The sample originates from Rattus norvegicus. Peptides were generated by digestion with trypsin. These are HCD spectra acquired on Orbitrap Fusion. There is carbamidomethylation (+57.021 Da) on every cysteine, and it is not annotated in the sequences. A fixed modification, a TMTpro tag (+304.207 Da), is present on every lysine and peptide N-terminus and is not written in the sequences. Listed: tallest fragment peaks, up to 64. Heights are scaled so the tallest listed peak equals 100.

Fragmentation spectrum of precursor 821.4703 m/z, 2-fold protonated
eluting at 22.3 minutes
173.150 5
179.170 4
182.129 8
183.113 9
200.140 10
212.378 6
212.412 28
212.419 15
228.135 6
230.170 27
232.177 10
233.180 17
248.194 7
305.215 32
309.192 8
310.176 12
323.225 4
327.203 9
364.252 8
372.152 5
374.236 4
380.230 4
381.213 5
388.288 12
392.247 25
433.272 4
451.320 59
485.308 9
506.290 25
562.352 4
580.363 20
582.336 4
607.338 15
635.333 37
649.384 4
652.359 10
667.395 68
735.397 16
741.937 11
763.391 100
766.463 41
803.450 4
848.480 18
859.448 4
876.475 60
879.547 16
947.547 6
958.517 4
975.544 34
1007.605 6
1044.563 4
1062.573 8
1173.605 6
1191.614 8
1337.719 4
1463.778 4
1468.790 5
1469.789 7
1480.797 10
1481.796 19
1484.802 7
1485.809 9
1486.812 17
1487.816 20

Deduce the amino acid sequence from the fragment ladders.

Precursor m/z 821.4703 at 2+ works out to 1640.926 Da neutral mass.

We read the y series from the C-terminus, starting from water plus a proton (19.018):
y1 451.320: +432.302 = K(+304.21)
y2 580.363: +129.043 = E
y3 667.395: +87.032 = S
y4 766.463: +99.068 = V
y5 879.547: +113.084 = L/I
y6 1007.605: +128.058 = Q
Taking the last y ion from MH+ leaves 634.33 = an unassigned stretch

b series, N-terminal end first, starting from the mass of a proton (1.007):
b1 392.247: +391.240 = S with the terminal +304.21
b2 506.290: +114.043 = N
b3 635.333: +129.043 = E
b4 763.391: +128.058 = Q
b5 876.475: +113.084 = L/I
b6 975.544: +99.069 = V
b7 1062.573: +87.029 = S
b8 1191.614: +129.041 = E
MH+ minus water minus the last b ion: 432.31 = K(+304.21)

Match = SNEQIVSEK, mass (calc.) = 1640.923 Da. The ladders do not distinguish L from I.

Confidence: high, 99%
Marked peaks: 451.320 -> y1, 580.363 -> y2, 667.395 -> y3, 766.463 -> y4, 879.547 -> y5, 1007.605 -> y6, 392.247 -> b1, 506.290 -> b2, 635.333 -> b3, 763.391 -> b4, 876.475 -> b5, 975.544 -> b6, 1062.573 -> b7, 1191.614 -> b8, 562.352 -> y2-18, 649.384 -> y3-18, 859.448 -> b5-17, 958.517 -> b6-17, 1044.563 -> b7-18, 1173.605 -> b8-18, 364.252 -> a1, 607.338 -> a3, 735.397 -> a4, 848.480 -> a5, 947.547 -> a6, 372.152 -> internal NEQ, 305.215 -> whole tag